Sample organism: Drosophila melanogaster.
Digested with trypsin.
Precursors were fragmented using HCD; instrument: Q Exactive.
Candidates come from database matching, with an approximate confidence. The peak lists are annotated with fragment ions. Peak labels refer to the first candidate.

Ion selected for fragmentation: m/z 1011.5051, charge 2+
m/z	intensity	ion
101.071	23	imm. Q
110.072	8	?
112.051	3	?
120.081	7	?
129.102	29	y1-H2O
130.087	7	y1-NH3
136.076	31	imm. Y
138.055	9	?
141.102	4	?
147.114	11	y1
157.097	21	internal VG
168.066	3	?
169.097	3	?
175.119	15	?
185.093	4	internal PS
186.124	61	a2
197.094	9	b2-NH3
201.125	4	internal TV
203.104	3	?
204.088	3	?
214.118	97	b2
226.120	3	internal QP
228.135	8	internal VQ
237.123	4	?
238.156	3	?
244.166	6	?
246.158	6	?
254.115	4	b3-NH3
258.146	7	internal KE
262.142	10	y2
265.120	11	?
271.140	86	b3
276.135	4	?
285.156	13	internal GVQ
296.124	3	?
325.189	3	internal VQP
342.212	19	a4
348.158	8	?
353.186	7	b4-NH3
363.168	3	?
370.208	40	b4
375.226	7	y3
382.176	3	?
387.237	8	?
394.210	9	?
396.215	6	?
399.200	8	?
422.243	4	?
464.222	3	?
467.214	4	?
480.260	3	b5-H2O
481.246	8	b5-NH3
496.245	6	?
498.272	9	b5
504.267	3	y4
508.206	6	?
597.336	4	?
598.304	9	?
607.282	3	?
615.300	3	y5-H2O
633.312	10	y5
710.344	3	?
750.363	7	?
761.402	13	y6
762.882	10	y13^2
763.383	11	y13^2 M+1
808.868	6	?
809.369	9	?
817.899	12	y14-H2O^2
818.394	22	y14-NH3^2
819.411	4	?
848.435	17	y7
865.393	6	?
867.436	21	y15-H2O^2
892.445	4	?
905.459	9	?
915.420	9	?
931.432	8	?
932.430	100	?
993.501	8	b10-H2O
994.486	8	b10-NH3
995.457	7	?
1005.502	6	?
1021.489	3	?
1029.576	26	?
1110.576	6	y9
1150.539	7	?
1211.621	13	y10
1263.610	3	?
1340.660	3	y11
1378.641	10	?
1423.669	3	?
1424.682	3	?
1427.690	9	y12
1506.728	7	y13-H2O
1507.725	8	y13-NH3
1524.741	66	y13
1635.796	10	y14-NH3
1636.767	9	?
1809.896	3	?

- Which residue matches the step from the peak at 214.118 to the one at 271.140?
  Gap of 57.022 observed, consistent with residue mass 57.021 for glycine (G).

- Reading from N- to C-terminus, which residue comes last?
  Lysine (K)

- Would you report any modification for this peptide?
  None.

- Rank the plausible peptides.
  * NVGVQPSETVYSKEELDK - 99%

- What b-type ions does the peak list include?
  b2, b3, b4 and b5.

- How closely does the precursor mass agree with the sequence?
  Calculation gives m/z 1011.5049, hence an error of +0.2 ppm.

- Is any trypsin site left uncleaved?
  The enzyme failed to cut after K13, giving a count of 1.